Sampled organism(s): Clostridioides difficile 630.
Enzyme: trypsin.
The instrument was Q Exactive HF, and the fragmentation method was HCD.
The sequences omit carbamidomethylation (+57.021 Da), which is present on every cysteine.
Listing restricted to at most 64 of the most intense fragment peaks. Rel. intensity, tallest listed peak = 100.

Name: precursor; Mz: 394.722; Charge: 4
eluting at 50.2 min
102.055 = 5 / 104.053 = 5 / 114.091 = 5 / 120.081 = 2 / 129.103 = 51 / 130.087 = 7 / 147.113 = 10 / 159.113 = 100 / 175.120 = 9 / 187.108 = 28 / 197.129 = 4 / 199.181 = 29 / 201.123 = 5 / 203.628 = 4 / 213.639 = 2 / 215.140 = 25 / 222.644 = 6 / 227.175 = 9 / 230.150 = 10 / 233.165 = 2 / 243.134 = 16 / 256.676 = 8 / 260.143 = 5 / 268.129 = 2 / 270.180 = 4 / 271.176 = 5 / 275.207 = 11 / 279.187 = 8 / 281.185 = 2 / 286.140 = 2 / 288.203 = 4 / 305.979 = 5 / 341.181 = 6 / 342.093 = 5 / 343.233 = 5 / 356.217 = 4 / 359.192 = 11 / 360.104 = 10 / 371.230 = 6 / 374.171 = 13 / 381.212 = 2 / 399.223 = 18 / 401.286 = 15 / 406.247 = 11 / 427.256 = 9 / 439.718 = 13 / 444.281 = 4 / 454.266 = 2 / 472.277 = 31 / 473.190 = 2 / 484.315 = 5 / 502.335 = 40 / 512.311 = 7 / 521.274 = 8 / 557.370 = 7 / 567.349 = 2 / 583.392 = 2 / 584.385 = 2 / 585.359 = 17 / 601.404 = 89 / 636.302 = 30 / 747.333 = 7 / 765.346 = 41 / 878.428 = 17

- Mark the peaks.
  102.055 imm. E, 104.053 imm. M, 129.103 y_1-H2O+, 130.087 y_1-NH3+, 147.113 y_1+, 203.628 y_3++, 230.150 b_2+, 275.207 y_2+, 341.181 b_3-H2O+, 342.093 internal EDD-H2O, 356.217 internal ELI, 359.192 b_3+, 360.104 internal EDD, 371.230 internal KEL, 374.171 y_6-H2O++, 406.247 y_3+, 439.718 y_7++, 444.281 a_4+, 454.266 b_4-H2O+, 472.277 b_4+, 473.190 internal LEDD, 484.315 internal KELI, 521.274 y_4+, 567.349 b_5-H2O+, 585.359 b_5+, 636.302 y_5+, 747.333 y_6-H2O+, 765.346 y_6+, 878.428 y_7+

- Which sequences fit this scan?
  TKELIILEDDMKK
P(correct): 99%

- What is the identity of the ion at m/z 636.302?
  m/z: 636.302 | Ion: y_5+ | Description: the last 5 residues (DDMKK), charge 1+